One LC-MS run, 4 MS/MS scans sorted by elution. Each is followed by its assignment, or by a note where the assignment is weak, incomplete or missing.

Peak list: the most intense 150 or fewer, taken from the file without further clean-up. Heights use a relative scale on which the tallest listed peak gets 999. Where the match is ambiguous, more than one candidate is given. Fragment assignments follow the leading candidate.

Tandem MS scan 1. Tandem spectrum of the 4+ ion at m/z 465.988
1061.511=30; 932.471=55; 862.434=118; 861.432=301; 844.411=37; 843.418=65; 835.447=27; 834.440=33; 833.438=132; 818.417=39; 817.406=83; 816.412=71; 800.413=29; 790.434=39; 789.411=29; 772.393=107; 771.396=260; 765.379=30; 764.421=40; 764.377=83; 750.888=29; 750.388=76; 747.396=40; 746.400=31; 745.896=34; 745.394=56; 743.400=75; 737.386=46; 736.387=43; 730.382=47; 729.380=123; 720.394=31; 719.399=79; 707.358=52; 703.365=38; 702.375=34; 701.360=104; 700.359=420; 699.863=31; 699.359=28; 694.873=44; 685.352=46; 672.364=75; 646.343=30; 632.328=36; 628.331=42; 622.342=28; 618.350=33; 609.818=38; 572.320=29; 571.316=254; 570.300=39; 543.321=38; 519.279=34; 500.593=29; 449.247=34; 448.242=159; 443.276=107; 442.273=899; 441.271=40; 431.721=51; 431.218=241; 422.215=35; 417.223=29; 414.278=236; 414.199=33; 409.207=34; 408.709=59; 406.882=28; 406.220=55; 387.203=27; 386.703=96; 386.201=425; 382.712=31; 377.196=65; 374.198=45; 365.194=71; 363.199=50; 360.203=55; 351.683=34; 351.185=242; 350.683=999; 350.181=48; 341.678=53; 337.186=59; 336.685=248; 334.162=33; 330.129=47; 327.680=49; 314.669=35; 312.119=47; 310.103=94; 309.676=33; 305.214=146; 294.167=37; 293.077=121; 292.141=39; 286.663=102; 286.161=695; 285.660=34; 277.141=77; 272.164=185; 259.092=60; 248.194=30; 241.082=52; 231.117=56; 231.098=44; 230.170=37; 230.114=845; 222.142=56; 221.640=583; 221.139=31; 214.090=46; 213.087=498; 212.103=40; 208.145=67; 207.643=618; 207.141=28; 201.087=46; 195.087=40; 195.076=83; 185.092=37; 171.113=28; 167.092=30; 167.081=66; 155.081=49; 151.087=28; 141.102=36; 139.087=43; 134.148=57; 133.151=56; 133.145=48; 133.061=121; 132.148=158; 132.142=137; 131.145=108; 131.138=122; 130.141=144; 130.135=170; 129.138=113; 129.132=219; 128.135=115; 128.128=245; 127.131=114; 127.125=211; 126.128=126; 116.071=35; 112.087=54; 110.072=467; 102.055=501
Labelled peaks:
y2 +PN: 230.114
b1 +(+304.21)-H: 442.273
b1++: 221.640
b2 +E: 571.316
b2++: 286.161
b3 +E: 700.359
b3++: 350.683
b4 +A: 771.396
b4++: 386.201
b8++: 609.818
b8+++: 406.882
b12++: 816.412
y2-H2O: 212.103
y2-NH3: 213.087
b3-H2O++: 341.678
b4-H2O++: 377.196
b10-H2O++: 699.863
b11-H2O++: 750.388
a1: 414.278
a2: 543.321
a3: 672.364
a4: 743.400
PG internal: 155.081
GH-CO internal: 167.092
GH internal: 195.087
EA internal: 201.087
EE-CO internal: 231.098
EE-H2O internal: 241.082
EE internal: 259.092
PGH internal: 292.141
HR internal: 294.167
EEA-H2O internal: 312.119
EEA internal: 330.129
PTTN internal: 414.199
PGHR internal: 448.242
PGHRPT internal: 646.343
imm(E): 102.055
imm(H): 110.072
imm(R-NH3): 112.087
whole tag: 305.214
tag reporter: 126.128
tag reporter: 127.125
tag reporter: 127.131
tag reporter: 128.128
tag reporter: 128.135
tag reporter: 129.132
tag reporter: 129.138
tag reporter: 130.135
tag reporter: 130.141
tag reporter: 131.138
tag reporter: 131.145
tag reporter: 132.142
tag reporter: 132.148
tag reporter: 133.145
tag reporter: 133.151
tag reporter: 134.148
y2-NH3 iso1: 214.090
b1++ iso1: 222.142
y2 iso1: 231.117
b2++ iso1: 286.663
b3++ iso1: 351.185
b3++ iso2: 351.683
b4++ iso1: 386.703
b4++ iso2: 387.203
b1 iso1: 443.276
PGHR internal iso1: 449.247
b2 iso1: 572.320
b3 iso1: 701.360
b11-H2O++ iso1: 750.888
b4 iso1: 772.393
Rank 1: (+304.21)-HEEAPGHRPTTNPN
ID confidence: toss-up, 55%
Competing matches: something unlisted, toss-up, 45%

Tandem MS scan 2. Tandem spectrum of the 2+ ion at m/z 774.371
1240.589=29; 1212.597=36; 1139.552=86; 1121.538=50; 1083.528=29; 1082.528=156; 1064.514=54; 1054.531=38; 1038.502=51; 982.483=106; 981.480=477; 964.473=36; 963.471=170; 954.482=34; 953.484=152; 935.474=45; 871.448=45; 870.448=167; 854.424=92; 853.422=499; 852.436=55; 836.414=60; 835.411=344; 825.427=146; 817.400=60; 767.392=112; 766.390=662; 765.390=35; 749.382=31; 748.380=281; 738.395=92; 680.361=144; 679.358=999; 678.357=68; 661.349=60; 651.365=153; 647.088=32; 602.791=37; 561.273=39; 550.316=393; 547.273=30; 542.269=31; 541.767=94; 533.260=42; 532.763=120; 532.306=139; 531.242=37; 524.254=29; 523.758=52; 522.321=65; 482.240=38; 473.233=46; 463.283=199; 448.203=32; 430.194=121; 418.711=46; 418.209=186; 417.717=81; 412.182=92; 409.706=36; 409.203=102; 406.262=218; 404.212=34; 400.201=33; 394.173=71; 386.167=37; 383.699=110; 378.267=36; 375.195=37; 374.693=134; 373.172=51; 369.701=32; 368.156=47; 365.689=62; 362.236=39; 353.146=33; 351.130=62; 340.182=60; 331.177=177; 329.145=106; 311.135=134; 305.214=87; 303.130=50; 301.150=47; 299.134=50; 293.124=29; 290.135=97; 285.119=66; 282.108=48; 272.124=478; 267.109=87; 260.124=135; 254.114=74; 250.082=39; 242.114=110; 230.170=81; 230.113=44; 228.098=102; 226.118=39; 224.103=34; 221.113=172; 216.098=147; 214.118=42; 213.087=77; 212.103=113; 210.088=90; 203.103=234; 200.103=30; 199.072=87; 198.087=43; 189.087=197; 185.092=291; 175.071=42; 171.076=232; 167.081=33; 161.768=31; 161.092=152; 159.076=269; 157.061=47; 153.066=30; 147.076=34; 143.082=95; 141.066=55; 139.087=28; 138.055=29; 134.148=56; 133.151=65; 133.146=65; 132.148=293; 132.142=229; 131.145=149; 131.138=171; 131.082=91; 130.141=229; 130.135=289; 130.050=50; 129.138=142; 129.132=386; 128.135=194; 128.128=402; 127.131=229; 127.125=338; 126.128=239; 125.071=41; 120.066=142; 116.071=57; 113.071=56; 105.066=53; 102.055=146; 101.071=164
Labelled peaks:
y1 +T: 120.066
y2 +T: 221.113
b1 +(+304.21)-T: 406.262
b2 +G: 463.283
b3 +S: 550.316
b4 +E: 679.358
b5 +S: 766.390
b6 +S: 853.422
b7 +Q: 981.480
b8 +T: 1082.528
b9 +G: 1139.552
b10 +T: 1240.589
y1-H2O: 102.055
y2-H2O: 203.103
y3-H2O: 290.135
y5-H2O: 448.203
b3-H2O: 532.306
b4-H2O: 661.349
b5-H2O: 748.380
b6-H2O: 835.411
b7-H2O: 963.471
b8-H2O: 1064.514
b9-H2O: 1121.538
a1: 378.267
a3: 522.321
a4: 651.365
a5: 738.395
a6: 825.427
a7: 953.484
a8: 1054.531
a10: 1212.597
TG-CO internal: 131.082
TG-H2O internal: 141.066
SS-CO internal: 147.076
SS-H2O internal: 157.061
TG internal: 159.076
TS-CO internal: 161.092
TS-H2O internal: 171.076
SS internal: 175.071
TS internal: 189.087
SQ-H2O internal: 198.087
QT-H2O internal: 212.103
SQ internal: 216.098
QT internal: 230.113
TGT-H2O internal: 242.114
TGT internal: 260.124
SSQ-H2O internal: 285.119
SSQ internal: 303.130
imm(Q): 101.071
whole tag: 305.214
tag reporter: 126.128
tag reporter: 127.125
tag reporter: 127.131
tag reporter: 128.128
tag reporter: 128.135
tag reporter: 129.132
tag reporter: 129.138
tag reporter: 130.135
tag reporter: 130.141
tag reporter: 131.138
tag reporter: 131.145
tag reporter: 132.142
tag reporter: 132.148
tag reporter: 133.146
tag reporter: 133.151
tag reporter: 134.148
b4 iso1: 680.361
b5-H2O iso1: 749.382
b5 iso1: 767.392
b6-H2O iso1: 836.414
b6 iso1: 854.424
a7 iso1: 954.482
b7-H2O iso1: 964.473
b7 iso1: 982.483
b8 iso1: 1083.528
Rank 1: (+304.21)-TGSESSQTGTSTT
ID confidence: near certain, 99%
Competing matches: nothing close

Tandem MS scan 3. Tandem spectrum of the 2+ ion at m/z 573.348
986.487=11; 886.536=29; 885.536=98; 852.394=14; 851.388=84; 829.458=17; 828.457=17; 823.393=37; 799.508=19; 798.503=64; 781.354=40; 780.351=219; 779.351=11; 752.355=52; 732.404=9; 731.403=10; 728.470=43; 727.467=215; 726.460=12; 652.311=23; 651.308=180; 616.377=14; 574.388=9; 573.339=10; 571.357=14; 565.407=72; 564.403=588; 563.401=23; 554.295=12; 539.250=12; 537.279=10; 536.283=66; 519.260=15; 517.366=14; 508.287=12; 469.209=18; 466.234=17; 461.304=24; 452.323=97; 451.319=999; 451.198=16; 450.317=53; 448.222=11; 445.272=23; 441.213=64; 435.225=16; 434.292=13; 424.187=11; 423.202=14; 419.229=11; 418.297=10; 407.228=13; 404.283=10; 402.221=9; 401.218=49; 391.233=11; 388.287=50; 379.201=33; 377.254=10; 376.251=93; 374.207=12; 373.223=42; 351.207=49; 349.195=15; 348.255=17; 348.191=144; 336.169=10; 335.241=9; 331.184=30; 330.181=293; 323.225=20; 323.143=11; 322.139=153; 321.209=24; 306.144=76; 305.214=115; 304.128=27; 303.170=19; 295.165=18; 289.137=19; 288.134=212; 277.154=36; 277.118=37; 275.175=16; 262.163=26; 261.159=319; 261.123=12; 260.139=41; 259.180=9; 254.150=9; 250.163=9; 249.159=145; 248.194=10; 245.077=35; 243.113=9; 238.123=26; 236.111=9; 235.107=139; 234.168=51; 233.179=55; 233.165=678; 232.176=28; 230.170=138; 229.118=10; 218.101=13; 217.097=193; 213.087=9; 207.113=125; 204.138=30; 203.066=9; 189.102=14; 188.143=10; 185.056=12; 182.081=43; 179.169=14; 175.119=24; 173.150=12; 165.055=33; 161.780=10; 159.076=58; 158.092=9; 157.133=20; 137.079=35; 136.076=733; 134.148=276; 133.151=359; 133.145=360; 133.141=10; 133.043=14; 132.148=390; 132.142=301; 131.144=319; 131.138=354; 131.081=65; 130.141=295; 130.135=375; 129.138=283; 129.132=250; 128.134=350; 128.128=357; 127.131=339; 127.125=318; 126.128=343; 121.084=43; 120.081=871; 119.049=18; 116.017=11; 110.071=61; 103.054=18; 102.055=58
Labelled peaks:
y1 +K(+304.21): 451.319
y2 +I: 564.403
y3 +Y: 727.467
y4 +A: 798.503
y5 +S: 885.536
b2 +IF: 261.159
b3 +S: 348.191
b4 +A: 419.229
y1-NH3: 434.292
y6-NH3++: 508.287
b3-H2O: 330.181
b4-H2O: 401.218
a2: 233.165
a4: 391.233
SA-CO internal: 131.081
SA internal: 159.076
FS-CO internal: 207.113
FS-H2O internal: 217.097
FS internal: 235.107
YI-CO internal: 249.159
YI internal: 277.154
FSA-H2O internal: 288.134
SAY-H2O internal: 304.128
FSA internal: 306.144
SAY internal: 322.139
SAYI internal: 435.225
FSAY internal: 469.209
imm(F): 120.081
imm(Y): 136.076
whole tag: 305.214
tag reporter: 126.128
tag reporter: 127.125
tag reporter: 127.131
tag reporter: 128.128
tag reporter: 128.134
tag reporter: 129.132
tag reporter: 129.138
tag reporter: 130.135
tag reporter: 130.141
tag reporter: 131.138
tag reporter: 131.144
tag reporter: 132.142
tag reporter: 132.148
tag reporter: 133.141
tag reporter: 133.145
tag reporter: 133.151
tag reporter: 134.148
imm(F) iso1: 121.084
imm(Y) iso1: 137.079
FS-H2O internal iso1: 218.101
a2 iso1: 234.168
FS internal iso1: 236.111
YI-CO internal iso1: 250.163
b2 iso1: 262.163
FSA-H2O internal iso1: 289.137
SAY internal iso1: 323.143
b3-H2O iso1: 331.184
b3 iso1: 349.195
b4-H2O iso1: 402.221
y1 iso1: 452.323
y2 iso1: 565.407
y3 iso1: 728.470
y4 iso1: 799.508
y5 iso1: 886.536
Rank 1: IFSAYIK(+304.21)
ID confidence: very likely, 95%
Competing matches: nothing close

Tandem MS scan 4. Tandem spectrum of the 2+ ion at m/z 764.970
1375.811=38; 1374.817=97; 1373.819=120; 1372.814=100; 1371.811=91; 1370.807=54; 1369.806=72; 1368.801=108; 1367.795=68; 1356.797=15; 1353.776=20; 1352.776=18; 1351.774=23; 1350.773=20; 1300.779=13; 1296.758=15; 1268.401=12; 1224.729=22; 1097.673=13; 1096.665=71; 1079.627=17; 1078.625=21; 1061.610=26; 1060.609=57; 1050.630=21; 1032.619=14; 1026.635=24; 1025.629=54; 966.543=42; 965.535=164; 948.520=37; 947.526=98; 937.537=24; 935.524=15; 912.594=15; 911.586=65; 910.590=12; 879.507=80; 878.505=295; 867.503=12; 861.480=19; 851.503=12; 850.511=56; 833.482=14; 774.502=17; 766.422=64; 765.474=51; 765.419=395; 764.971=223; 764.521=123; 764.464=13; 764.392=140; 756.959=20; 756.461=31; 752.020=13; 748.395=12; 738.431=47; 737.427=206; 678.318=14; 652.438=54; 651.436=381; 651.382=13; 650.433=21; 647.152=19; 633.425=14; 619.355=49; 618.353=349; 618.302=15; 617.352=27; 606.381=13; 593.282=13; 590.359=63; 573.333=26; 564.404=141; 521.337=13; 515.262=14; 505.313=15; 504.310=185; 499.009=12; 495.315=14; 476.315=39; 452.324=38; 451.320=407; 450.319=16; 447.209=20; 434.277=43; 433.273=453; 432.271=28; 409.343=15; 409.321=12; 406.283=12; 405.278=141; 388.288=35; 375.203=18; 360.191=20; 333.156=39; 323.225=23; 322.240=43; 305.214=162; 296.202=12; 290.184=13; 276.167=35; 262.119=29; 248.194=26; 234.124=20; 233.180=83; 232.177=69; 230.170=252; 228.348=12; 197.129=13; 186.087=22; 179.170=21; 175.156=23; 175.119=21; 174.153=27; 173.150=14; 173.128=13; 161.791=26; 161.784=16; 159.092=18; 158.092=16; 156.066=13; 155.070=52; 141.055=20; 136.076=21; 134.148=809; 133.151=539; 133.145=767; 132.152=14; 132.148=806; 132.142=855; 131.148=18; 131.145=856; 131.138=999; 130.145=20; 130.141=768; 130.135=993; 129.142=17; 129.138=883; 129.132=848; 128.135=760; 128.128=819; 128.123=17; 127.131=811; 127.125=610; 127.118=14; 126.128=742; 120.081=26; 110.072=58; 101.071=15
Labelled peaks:
y1 +K(+304.21): 451.320
y2 +I: 564.404
y3 +S: 651.436
y5 +FI: 911.586
y6 +N: 1025.629
y7 +A: 1096.665
b1 +(+304.21)-Q: 433.273
b2 +A: 504.310
b3 +N: 618.353
b5 +FI: 878.505
b6 +S: 965.535
b7 +I: 1078.625
y3-H2O: 633.425
b4-NH3: 748.395
b5-NH3: 861.480
b6-H2O: 947.526
b7-H2O: 1060.609
a1: 405.278
a2: 476.315
a3: 590.359
a5: 850.511
a6: 937.537
a7: 1050.630
p-NH3++: 756.461
p++: 764.971
AN-CO internal: 158.092
AN internal: 186.087
NF-CO internal: 234.124
NF internal: 262.119
ANF internal: 333.156
NFI internal: 375.203
imm(Q): 101.071
imm(F): 120.081
whole tag: 305.214
tag reporter: 126.128
tag reporter: 127.118
tag reporter: 127.125
tag reporter: 127.131
tag reporter: 128.123
tag reporter: 128.128
tag reporter: 128.135
tag reporter: 129.132
tag reporter: 129.138
tag reporter: 129.142
tag reporter: 130.135
tag reporter: 130.141
tag reporter: 130.145
tag reporter: 131.138
tag reporter: 131.145
tag reporter: 131.148
tag reporter: 132.142
tag reporter: 132.148
tag reporter: 132.152
tag reporter: 133.145
tag reporter: 133.151
tag reporter: 134.148
a1 iso1: 406.283
b1 iso1: 434.277
y1 iso1: 452.324
b2 iso1: 505.313
b3 iso1: 619.355
y3 iso1: 652.438
p-NH3++ iso1: 756.959
p++ iso1: 765.474
b5 iso1: 879.507
y5 iso1: 912.594
b6 iso1: 966.543
y6 iso1: 1026.635
b7-H2O iso1: 1061.610
b7 iso1: 1079.627
y7 iso1: 1097.673
Rank 1: (+304.21)-QANFISIK(+304.21)
ID confidence: near certain, 98%
Competing matches: nothing close

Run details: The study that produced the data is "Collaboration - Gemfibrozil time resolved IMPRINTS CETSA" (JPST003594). Sample species: Homo sapiens. The proteins had been digested by trypsin. The peptide ions were fragmented by HCD; the mass spectrometer was Q Exactive.